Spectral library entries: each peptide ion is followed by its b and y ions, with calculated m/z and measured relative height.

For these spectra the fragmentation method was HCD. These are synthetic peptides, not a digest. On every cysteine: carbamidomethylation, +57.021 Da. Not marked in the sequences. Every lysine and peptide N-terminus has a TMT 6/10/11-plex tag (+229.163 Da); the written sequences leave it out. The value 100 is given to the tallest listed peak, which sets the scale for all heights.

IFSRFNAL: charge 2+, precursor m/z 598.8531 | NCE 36
132.102	18	y1
203.139	18	y2
343.254	68	b1
367.232	37	b4++
440.766	4	b5++
490.323	48	b2
497.787	32	b6++
533.306	17	b7++
577.355	39	b3
620.352	8	y5
707.383	20	y6
733.456	6	b4
854.452	100	y7

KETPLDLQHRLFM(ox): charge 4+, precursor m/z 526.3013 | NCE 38
166.053	7	y1
294.218	2	b1++
313.122	3	y2
358.739	11	b2++
360.187	3	y5++
409.263	42	b3++
457.789	1	b4++
480.758	2	y7++
514.331	11	b5++
559.666	12	b10+++
571.845	100	b6++
582.307	3	y4
597.361	3	b11+++
628.387	9	b7++
646.384	3	b12+++
692.416	3	b8++
719.366	11	y5
817.518	1	b3
847.424	3	y6
1142.682	1	b6

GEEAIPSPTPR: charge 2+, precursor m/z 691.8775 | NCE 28
175.119	6	y1
272.172	10	y2
287.192	6	b1
416.234	19	b2
470.272	8	y4
545.277	29	b3
616.314	29	b4
654.357	71	y6
729.398	100	b5
767.441	10	y7
826.451	2	b6
838.478	25	y8
913.483	19	b7
967.521	15	y9
1096.563	6	y10
1111.583	17	b9
1208.636	4	b10

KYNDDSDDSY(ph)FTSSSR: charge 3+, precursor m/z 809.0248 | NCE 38
175.119	29	y1
262.151	12	y2
294.218	13	b1++
349.183	15	y3
375.749	7	b2++
432.771	17	b3++
436.215	18	y4
490.284	76	b4++
537.263	16	y5
547.798	100	b5++
587.428	6	b1
591.314	11	b6++
648.827	52	b7++
684.331	17	y6
706.341	70	b8++
749.857	30	b9++
750.491	2	b2
871.372	13	b10++
927.361	7	y7
944.906	6	b11++
979.561	3	b4
1014.393	27	y8
1125.978	10	b15++
1129.420	17	y9
1244.447	3	y10
1331.479	14	y11
1446.506	7	y12

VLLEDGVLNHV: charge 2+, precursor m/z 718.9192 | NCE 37
118.086	2	y1
255.145	100	y2
329.239	48	b1
369.188	27	y3
442.323	46	b2
482.272	9	y4
555.407	36	b3
581.341	1	y5
638.362	15	y6
660.380	9	b10++
684.449	24	b4
753.389	1	y7
799.476	45	b5
856.498	72	b6
955.566	61	b7
1068.650	24	b8
1108.600	2	y10
1182.693	22	b9